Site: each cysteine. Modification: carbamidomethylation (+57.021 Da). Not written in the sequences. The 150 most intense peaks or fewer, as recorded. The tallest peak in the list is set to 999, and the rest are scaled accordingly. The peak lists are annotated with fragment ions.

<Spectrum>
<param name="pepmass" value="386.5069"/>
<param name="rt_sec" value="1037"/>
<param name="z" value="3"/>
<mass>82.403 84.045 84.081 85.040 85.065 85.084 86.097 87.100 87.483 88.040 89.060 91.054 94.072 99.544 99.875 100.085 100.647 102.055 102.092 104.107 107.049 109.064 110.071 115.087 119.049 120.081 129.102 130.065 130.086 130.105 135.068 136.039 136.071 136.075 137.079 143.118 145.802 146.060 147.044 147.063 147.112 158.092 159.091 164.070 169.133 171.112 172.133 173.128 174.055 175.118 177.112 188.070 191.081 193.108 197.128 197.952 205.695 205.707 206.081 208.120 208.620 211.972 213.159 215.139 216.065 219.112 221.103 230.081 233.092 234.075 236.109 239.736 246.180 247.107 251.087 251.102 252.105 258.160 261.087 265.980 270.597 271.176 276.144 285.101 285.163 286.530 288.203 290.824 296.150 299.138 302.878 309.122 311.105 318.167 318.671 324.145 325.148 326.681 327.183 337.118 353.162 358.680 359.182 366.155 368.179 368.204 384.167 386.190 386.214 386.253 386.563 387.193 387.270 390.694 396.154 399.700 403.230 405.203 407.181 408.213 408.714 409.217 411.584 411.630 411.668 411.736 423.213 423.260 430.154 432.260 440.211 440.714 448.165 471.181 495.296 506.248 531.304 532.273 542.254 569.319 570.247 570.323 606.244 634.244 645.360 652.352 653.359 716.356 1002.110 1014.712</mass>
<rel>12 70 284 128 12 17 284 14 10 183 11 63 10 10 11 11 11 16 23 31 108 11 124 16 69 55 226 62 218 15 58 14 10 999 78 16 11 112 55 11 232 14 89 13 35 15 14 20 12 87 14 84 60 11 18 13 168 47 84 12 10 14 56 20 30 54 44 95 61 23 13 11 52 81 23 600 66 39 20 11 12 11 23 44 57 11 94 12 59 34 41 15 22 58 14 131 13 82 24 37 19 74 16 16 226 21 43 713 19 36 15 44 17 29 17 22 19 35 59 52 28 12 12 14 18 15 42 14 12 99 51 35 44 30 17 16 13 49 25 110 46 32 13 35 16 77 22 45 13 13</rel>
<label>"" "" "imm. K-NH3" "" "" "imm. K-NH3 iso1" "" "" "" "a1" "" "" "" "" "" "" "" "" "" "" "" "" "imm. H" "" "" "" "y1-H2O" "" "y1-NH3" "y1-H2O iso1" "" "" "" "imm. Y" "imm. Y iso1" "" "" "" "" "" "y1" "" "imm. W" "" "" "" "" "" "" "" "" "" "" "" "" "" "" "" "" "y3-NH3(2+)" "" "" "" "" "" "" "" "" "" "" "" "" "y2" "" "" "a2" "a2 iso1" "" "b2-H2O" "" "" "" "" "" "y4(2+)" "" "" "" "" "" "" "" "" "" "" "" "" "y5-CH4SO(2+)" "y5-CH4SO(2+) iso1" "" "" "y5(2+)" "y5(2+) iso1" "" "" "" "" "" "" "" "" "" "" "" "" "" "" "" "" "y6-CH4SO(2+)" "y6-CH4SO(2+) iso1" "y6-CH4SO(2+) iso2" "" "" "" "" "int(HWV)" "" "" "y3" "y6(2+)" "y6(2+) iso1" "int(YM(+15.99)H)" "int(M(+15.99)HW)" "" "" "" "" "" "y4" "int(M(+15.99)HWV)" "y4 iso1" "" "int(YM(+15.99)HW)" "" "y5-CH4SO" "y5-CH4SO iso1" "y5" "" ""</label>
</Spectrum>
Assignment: DYYM(+15.99)HWVK [secure]
Modifications: oxidation on M4
Formula: C55H72N12O14S
Theoretical neutral mass: 1156.5012 Da
Error: -2.0 ppm
Explained intensity: 46%
Bonds covered: 6 of 7
Observed mass: 1156.499 Da
Residues whose order the peaks leave open: D1-Y2

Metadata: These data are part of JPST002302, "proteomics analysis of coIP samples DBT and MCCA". This one is from Mus musculus. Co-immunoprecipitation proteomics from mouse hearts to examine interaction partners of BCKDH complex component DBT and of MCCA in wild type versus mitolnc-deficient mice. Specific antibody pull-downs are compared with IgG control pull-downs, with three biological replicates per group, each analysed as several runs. The sample: genotype: wild type; treatment: IgG control pull-down. Proteins were digested with trypsin. Data were collected with HCD fragmentation on Q Exactive.